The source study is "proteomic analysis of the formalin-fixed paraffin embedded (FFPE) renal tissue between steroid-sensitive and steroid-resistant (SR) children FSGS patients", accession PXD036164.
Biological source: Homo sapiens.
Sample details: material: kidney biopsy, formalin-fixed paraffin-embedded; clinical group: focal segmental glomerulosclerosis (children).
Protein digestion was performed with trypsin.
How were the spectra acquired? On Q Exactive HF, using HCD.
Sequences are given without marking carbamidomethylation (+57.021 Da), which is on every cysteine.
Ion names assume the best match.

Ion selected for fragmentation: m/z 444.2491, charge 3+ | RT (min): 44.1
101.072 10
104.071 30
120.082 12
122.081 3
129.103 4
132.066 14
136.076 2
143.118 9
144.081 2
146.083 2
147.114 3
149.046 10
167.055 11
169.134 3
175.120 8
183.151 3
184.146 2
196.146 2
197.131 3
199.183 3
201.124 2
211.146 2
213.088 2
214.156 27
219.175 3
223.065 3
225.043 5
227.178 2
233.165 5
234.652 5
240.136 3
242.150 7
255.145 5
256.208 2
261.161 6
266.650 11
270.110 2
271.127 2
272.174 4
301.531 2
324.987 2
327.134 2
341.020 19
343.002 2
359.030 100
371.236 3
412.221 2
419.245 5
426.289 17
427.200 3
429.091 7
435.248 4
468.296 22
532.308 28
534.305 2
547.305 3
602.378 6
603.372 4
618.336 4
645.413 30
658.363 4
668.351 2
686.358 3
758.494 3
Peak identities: 120.082 [imm. F], 175.120 [y1], 233.165 [a2], 234.652 [y4-CH4SO(2+)], 261.161 [b2], 266.650 [y4(2+)], 468.296 [y4-CH4SO], 668.351 [b7-H2O], 686.358 [b7]
Match: FLVGPDGIPIM(+15.99)R
Confidence in the match: probable
Monoisotopic mass: 1329.7115 Da
Precursor mass error: +10.5 ppm
Bond coverage: 4 of 11
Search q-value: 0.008
From protein: Glutathione peroxidase 3 (GPX3, P22352)
Location: 186-197
Precursor neutral mass: 1329.725 Da
Order not fixed by the main ion series: F1-L2, V3-G7, P9-M11